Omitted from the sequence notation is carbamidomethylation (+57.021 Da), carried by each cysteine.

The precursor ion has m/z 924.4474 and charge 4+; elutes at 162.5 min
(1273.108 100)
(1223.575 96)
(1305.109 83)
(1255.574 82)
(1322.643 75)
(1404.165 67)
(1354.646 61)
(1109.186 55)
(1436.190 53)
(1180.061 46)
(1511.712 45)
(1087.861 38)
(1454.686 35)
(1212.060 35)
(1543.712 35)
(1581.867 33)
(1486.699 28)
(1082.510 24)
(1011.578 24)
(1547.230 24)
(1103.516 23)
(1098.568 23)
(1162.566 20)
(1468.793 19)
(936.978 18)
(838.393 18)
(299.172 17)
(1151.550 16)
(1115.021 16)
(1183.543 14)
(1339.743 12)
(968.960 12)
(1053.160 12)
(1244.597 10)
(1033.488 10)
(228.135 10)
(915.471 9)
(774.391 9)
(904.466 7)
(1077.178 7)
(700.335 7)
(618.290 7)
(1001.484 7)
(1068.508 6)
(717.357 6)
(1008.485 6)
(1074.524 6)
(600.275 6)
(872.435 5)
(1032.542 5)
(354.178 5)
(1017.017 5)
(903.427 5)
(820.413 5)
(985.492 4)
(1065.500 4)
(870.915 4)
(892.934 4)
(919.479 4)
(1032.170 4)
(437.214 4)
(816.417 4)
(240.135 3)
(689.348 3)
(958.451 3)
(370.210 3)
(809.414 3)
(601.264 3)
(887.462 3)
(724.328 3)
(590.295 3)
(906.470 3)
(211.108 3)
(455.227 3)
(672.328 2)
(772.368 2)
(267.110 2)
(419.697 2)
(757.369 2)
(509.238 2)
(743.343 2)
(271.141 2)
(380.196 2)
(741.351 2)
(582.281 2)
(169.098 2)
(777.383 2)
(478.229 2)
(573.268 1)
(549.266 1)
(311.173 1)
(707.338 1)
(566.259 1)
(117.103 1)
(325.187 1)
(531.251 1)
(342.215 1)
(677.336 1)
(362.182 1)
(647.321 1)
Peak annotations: [(838.393, "y7"), (419.697, "y7++"), (1008.485, "y9 +GL"), (1065.500, "y10 +G"), (1162.566, "y11 +P"), (968.960, "y17++"), (1033.488, "y18++ +E"), (1115.021, "y19++ +Y"), (1183.543, "y20++ +H"), (1212.060, "y21++ +G"), (1255.574, "y22++ +S"), (1305.109, "y23++ +V"), (1354.646, "y24++ +V"), (903.427, "y24+++"), (1436.190, "y25++ +Y"), (1486.699, "y26++ +T"), (1543.712, "y27++ +N"), (1053.160, "y28+++ +A"), (1109.186, "y30+++ +PA"), (228.135, "b2 +VQ"), (299.172, "b3 +A"), (370.210, "b4 +A"), (985.492, "b28+++"), (677.336, "y6-CH4SO"), (774.391, "y7-CH4SO"), (1098.568, "y11-CH4SO"), (573.268, "y11-NH3++"), (1001.484, "y18-CH4SO++"), (1151.550, "y20-CH4SO++"), (1180.061, "y21-CH4SO++"), (1223.575, "y22-CH4SO++"), (1273.108, "y23-CH4SO++"), (1322.643, "y24-CH4SO++"), (1511.712, "y27-CH4SO++"), (211.108, "b2-NH3"), (870.915, "b17-H2O++"), (342.215, "a4"), (240.135, "int AAP"), (271.141, "int QAA"), (311.173, "int AAPA"), (325.187, "int PGGL"), (354.178, "int PAAN"), (455.227, "int PAANT"), (478.229, "int NTYV"), (618.290, "int PAANTY")]
Ranked matches:
  VQAAPAANTYVVSGHYEERPNMFPGGLPGM[Oxidation]FSQR (prob. 99%)
Modified residues: oxidation on M30
Theoretical neutral mass: 3693.7457 Da
Precursor mass error: +4.0 ppm
Intensity explained: 68%
Cleavages seen: 20 of 33

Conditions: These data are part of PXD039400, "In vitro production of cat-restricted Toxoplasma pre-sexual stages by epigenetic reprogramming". Species listed for the study: Homo sapiens and Toxoplasma gondii RH. The sample: strain: RH AP2XII-1 mAID / AP2XI-2 mAID; material: infected human foreskin fibroblast cells; genotype: AP2XII-1 and AP2XI-2 conditional double knockdown (auxin-inducible degron); treatment: indole-3-acetic acid (AP2 depletion); time: 48 h; medium: DMEM with 10% fetal bovine serum. Proteolytic enzyme: trypsin. The experiment used Q Exactive HF as its mass spectrometer.